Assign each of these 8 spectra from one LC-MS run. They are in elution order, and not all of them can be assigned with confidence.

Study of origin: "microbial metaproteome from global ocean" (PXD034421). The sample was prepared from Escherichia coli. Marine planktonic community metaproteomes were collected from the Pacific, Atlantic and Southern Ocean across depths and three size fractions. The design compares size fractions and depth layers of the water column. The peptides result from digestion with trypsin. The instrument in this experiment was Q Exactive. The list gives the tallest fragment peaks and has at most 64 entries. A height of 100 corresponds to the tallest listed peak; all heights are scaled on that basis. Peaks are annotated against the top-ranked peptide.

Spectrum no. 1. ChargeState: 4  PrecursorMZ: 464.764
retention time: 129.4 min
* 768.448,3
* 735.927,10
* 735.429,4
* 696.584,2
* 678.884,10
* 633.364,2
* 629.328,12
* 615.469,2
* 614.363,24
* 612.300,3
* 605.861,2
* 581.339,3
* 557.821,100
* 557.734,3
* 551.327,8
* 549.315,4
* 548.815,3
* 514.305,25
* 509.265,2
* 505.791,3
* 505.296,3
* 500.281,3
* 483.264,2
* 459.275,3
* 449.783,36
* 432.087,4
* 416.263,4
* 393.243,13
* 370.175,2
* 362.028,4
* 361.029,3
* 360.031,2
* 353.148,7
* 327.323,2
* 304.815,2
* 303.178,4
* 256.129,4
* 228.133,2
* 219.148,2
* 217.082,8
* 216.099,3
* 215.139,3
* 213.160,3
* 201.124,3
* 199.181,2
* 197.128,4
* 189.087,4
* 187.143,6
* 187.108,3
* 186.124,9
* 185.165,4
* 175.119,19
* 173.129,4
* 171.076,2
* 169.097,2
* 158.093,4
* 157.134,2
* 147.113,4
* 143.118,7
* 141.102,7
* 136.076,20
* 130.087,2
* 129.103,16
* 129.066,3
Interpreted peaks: 158.09 y1-NH3 | 173.13 int IS-CO | 175.12 y1 | 185.17 int VI-CO | 189.09 int SE-CO | 201.12 int IS | 213.16 int VI | 217.08 int SE | 228.13 int LN | 303.18 y2 | 370.18 b3-NH3 | 393.24 y6++ | 416.26 y3 | 449.78 y7++ | 500.28 b4 | 505.30 y8-H2O++ | 505.79 y8-NH3++ | 514.31 y8++ | 548.82 y9-H2O++ | 557.82 y9++ | 612.30 b5-NH3 | 614.36 y10++ | 629.33 b5 | 678.88 y11++ | 735.43 y12++ | 768.45 y6-NH3
Candidate: (cam)-NSKIEISELNRVIQR (prob. 0.40) / NSK(cam)IEISELNRVIQR (prob. 0.35)
Positional isomers that this scan does not fully resolve.

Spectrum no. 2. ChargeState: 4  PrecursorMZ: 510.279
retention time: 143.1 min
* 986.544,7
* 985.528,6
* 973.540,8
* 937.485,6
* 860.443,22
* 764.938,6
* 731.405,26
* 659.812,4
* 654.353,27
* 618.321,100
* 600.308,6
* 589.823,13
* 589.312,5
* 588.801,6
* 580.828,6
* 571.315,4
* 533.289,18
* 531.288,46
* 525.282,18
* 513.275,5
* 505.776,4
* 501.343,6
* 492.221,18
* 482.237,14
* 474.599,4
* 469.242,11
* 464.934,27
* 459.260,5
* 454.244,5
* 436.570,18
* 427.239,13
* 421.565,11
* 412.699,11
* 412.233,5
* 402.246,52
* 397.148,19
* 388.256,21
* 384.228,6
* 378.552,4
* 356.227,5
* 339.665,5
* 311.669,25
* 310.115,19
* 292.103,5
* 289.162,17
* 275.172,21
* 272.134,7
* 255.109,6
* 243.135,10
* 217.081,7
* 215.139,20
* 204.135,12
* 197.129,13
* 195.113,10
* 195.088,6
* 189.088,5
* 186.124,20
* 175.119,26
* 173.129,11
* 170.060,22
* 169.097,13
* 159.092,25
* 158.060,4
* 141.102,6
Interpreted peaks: 175.12 y1 | 189.09 int SE-CO | 195.09 b2 | 215.14 int EI-CO | 217.08 int SE | 243.14 int EI | 272.13 y2-NH3 | 289.16 y2 | 292.10 b3-H2O | 310.12 b3 | 339.67 b6-NH3++ | 397.15 b4 | 402.25 y3 | 412.70 b7++ | 436.57 b11+++ | 469.24 b8++ | 492.22 b5-H2O | 505.78 precursor-H2O++++ | 513.28 y4-H2O | 531.29 y4 | 533.29 b9++ | 580.83 b10-H2O++ | 600.31 y5-H2O | 618.32 y5 | 654.35 b11++ | 731.41 y6 | 764.94 y12++ | 860.44 y7 | 973.54 y8
Candidate: HGDSLK(cam)EIKIEISELNR (prob. 0.60) / HGDSLKE(cam)IKIEISELNR (prob. 0.10)
Positional isomers that this scan does not fully resolve.

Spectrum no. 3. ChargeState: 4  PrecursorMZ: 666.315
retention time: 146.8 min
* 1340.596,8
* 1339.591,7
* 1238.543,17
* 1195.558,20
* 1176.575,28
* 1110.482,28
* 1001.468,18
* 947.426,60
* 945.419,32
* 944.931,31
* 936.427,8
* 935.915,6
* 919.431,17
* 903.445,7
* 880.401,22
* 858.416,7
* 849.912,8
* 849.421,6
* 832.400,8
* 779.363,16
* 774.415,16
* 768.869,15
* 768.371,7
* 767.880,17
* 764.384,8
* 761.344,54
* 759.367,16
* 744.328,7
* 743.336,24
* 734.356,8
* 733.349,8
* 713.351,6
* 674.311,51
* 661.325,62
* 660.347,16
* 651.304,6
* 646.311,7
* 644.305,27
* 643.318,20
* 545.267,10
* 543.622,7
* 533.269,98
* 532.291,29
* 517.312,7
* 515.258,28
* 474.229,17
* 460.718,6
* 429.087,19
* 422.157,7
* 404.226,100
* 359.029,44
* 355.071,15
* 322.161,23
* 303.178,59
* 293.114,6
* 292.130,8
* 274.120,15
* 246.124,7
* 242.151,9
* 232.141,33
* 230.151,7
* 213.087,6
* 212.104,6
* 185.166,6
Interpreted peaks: 230.15 int TK | 232.14 y2 | 242.15 int LQ | 246.12 int SW-CO | 274.12 int SW | 292.13 int YQ | 293.11 int YE | 303.18 y3 | 322.16 y6-H2O++ | 404.23 y4 | 422.16 int YEE | 474.23 b4 | 515.26 y5-H2O | 533.27 y5 | 545.27 b5 | 643.32 y6-H2O | 644.31 y6-NH3 | 661.33 y6 | 674.31 b6 | 733.35 a7 | 734.36 b12++ | 743.34 b7-H2O | 761.34 b7 | 767.88 y13-H2O++ | 768.37 y13-NH3++ | 774.42 y7 | 849.42 y14-H2O++ | 849.91 y14-NH3++ | 858.42 y14++ | 880.40 b14++ | 903.45 y8 | 919.43 a8 | 935.92 b15-H2O++ | 944.93 b15++ | 947.43 b8 | 1001.47 b16++ | 1110.48 b9 | 1195.56 y10 | 1238.54 b10 | 1339.59 b11 | 1340.60 b11 13C
Candidate: SRTEAESWYQTKYEELQQ(deam)TAGR (prob. 0.90) / SRTEAESWYQTKYEELQ(deam)QTAGR (prob. 0.05)
Positional isomers that this scan does not fully resolve.

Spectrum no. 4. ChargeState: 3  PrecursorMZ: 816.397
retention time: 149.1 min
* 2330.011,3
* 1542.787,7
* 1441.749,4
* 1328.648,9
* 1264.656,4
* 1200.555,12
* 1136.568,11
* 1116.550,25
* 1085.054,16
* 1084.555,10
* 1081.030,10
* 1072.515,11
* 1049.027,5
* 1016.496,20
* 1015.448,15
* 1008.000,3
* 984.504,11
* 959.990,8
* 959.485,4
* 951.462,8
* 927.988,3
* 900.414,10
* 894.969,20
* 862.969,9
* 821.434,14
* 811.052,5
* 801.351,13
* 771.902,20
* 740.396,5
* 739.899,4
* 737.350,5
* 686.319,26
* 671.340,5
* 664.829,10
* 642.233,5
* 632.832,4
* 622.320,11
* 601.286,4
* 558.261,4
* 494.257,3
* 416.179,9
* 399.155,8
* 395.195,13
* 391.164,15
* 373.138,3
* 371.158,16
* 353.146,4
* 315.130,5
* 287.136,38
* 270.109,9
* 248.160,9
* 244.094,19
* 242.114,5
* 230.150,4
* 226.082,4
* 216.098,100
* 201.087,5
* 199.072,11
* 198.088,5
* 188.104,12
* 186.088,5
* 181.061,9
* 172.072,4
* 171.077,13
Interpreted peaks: 186.09 int NA | 188.10 a2 | 198.09 b2-H2O | 199.07 b2-NH3 | 201.09 int AE | 216.10 b2 | 226.08 int EN-H2O | 230.15 y2-H2O | 244.09 int EN | 248.16 y2 | 270.11 b3-NH3 | 287.14 b3 | 315.13 int NAE | 373.14 int ENE | 391.16 int NEF | 395.20 y3 | 399.16 b4-NH3 | 416.18 b4 | 558.26 y4 | 622.32 y6-CH4SO | 632.83 y11-CH4SO++ | 642.23 b6-NH3 | 664.83 y11++ | 686.32 y6 | 737.35 y7-CH4SO | 739.90 y13-CH4SO++ | 740.40 y13-CH4SO++ 13C | 771.90 y13++ | 801.35 y7 | 821.43 y14++ | 862.97 y15-CH4SO++ | 894.97 y15++ | 900.41 y8 | 959.49 y16++ | 959.99 y16++ 13C | 984.50 y17-CH4SO++ | 1008.00 y17-NH3++ | 1015.45 y9 | 1016.50 y17++ | 1049.03 y18-CH4SO++ | 1072.52 y18-NH3++ | 1081.03 y18++ | 1084.56 y19-CH4SO++ | 1085.05 y19-CH4SO++ 13C | 1116.55 y19++ | 1136.57 y10-CH4SO | 1200.56 y10 | 1264.66 y11-CH4SO | 1328.65 y11 | 1441.75 y12 | 1542.79 y13
Candidate: TNAENEFVTIKK(cam)DVDGAYM(ox)TK (prob. 0.85)

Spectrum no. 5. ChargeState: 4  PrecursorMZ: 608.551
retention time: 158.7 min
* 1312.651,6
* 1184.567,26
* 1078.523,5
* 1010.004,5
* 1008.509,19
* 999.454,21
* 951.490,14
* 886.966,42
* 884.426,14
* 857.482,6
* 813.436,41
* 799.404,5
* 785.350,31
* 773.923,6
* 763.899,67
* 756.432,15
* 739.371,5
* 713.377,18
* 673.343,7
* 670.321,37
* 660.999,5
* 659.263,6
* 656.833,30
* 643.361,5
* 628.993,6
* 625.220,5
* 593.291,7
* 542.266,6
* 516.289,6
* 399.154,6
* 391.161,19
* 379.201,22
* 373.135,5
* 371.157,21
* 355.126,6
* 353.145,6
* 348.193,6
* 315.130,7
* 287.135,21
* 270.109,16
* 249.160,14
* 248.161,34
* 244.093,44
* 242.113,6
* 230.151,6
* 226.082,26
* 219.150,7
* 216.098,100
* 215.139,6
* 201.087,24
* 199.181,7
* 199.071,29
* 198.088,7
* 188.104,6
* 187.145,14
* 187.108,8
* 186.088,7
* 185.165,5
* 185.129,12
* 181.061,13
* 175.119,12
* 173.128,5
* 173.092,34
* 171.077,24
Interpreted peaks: 173.09 int AE-CO | 186.09 int NA | 187.15 int TI-CO | 188.10 a2 | 198.09 b2-H2O | 199.07 b2-NH3 | 201.09 int AE | 215.14 int TI | 216.10 b2 | 226.08 int EN-H2O | 230.15 y2-H2O | 244.09 int EN | 248.16 y2 | 270.11 b3-NH3 | 287.14 b3 | 315.13 int NAE | 348.19 int FVT | 355.13 int ENE-H2O | 373.14 int ENE | 379.20 y3 | 391.16 int NEF | 399.15 b4-NH3 | 542.27 y4 | 656.83 y11++ | 659.26 b6 | 670.32 y6 | 713.38 y12++ | 739.37 y19+++ | 763.90 y13++ | 785.35 y7 | 813.44 y14++ | 884.43 y8 | 886.97 y15++ | 951.49 y16++ | 999.45 y9 | 1008.51 y17++ | 1184.57 y10 | 1312.65 y11
Candidate: TNAENEFVTIKK(cam)DVDGAYMTK (prob. 0.85)

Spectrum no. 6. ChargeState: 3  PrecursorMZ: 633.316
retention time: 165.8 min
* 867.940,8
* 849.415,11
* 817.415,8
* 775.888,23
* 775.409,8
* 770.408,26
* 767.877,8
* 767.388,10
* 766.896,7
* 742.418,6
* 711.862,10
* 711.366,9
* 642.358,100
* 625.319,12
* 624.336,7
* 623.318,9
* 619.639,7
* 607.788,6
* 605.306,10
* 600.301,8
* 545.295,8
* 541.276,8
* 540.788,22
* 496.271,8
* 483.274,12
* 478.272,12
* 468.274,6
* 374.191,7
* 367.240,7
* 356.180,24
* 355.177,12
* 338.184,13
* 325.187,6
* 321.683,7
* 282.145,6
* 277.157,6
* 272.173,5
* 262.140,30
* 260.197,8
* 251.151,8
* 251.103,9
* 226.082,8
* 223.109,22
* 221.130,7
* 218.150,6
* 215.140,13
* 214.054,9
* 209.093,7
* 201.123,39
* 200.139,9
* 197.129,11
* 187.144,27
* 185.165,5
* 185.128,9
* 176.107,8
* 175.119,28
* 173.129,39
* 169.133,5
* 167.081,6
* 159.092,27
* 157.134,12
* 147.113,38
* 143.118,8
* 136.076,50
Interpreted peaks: 136.08 imm Y | 147.11 y1 | 173.13 a2 | 201.12 b2 | 262.14 y2 | 483.27 y8++ | 540.79 y9++ | 625.32 y5 | 711.86 y12++ | 766.90 y13-H2O++ | 767.39 y13-NH3++ | 775.89 y13++ | 817.42 y14-CH4SO++ | 849.42 y14++
Candidate: VTM(ox)QN(deam)LNDRLASYLDK (prob. 0.45) / VTM(ox)QNLN(deam)DRLASYLDK (prob. 0.40) / VTM(ox)Q(deam)NLNDRLASYLDK (prob. 0.10)
Positional isomers that this scan does not fully resolve.

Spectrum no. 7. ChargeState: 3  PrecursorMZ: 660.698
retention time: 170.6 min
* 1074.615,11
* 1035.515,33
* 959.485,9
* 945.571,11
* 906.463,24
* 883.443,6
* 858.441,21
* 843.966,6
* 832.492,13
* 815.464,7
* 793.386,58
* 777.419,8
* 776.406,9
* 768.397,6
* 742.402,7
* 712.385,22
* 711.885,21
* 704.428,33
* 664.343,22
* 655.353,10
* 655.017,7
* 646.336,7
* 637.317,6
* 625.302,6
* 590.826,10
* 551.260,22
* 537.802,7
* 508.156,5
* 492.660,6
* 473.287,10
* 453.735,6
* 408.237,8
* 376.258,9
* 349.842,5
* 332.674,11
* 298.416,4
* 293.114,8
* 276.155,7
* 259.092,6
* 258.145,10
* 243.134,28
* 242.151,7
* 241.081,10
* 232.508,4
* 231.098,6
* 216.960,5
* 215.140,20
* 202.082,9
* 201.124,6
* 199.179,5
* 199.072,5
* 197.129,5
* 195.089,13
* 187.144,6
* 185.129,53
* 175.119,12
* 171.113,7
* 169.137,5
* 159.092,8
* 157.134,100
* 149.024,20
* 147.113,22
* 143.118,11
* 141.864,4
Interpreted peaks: 147.11 y1 | 195.09 b2 | 332.67 b6++ | 376.26 y3 | 408.24 y7-NH3++ | 453.74 b8++ | 473.29 y8++ | 537.80 y9++ | 551.26 b5 | 646.34 b6-H2O | 655.02 precursor-NH3+++ | 655.35 precursor-NH3+++ 13C | 664.34 b6 | 704.43 y6 | 793.39 b7 | 815.46 y7-NH3 | 832.49 y7 | 843.97 y14++ | 906.46 b8 | 945.57 y8 | 1035.52 b9 | 1074.62 y9
Candidate: HGVQELEIELQSQLSK(me)K (prob. 0.85)

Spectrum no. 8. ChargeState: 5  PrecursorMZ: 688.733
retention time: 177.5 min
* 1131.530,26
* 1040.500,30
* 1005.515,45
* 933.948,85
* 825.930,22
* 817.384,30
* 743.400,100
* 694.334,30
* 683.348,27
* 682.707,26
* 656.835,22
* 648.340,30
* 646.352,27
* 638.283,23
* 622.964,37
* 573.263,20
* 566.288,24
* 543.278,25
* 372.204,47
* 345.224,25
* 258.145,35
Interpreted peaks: 372.20 y7++ | 566.29 y11++ | 622.96 b17+++ | 638.28 b5 | 646.35 y6 | 743.40 y7 | 933.95 b17++ | 1040.50 b19++ | 1131.53 y11
Candidate: KNHEEEMLALRGQTGGDVNVEMDAAPGVDLSR selected as M+1 (prob. 0.60)